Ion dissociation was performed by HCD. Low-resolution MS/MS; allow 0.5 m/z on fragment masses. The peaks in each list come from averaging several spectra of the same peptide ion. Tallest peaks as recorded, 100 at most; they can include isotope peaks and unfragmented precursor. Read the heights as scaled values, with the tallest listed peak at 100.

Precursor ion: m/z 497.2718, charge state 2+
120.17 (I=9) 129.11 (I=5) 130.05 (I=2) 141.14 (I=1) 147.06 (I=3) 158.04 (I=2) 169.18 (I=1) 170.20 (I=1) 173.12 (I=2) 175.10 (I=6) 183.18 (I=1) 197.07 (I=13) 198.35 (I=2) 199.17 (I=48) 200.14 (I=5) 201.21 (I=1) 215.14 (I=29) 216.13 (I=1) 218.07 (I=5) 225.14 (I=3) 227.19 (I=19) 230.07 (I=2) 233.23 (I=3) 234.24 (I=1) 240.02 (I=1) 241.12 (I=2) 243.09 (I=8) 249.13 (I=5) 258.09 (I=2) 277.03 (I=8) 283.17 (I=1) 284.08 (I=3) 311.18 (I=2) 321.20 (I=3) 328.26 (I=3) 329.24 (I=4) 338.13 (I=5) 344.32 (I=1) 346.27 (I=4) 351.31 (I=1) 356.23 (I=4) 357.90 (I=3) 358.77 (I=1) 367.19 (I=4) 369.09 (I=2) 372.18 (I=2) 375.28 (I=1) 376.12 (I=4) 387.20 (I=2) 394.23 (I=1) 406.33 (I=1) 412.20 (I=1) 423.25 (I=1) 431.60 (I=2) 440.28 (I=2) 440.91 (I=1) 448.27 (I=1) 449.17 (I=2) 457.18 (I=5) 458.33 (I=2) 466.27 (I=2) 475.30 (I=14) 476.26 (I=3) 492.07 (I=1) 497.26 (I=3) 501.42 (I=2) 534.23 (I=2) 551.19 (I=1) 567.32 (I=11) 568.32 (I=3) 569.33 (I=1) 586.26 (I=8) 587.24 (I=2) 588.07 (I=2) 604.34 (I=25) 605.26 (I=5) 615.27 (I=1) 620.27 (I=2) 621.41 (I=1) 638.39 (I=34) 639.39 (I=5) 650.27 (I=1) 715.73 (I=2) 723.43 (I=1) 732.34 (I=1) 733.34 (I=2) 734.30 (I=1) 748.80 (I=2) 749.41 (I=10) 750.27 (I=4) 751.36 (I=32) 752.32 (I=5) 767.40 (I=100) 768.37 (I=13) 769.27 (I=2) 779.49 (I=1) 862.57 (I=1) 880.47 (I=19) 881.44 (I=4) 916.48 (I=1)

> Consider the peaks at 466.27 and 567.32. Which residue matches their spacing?
The interval measures 101.05 and matches threonine (T), residue mass 101.05.

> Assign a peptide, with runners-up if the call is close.
LLEATQYR
Match confidence: 0.99
Alternative assignments: n/a

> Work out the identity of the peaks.
ion	m/z
y1	175.10
y3	466.27
y4	567.32
y5	638.39
y6	767.40
y7	880.47
b2	227.19
b3	356.23
y2-NH3	321.20
y6-H2O	749.41
a2	199.17
a3	328.26
y4 iso1	568.32
y6 iso1	768.37
y7 iso1	881.44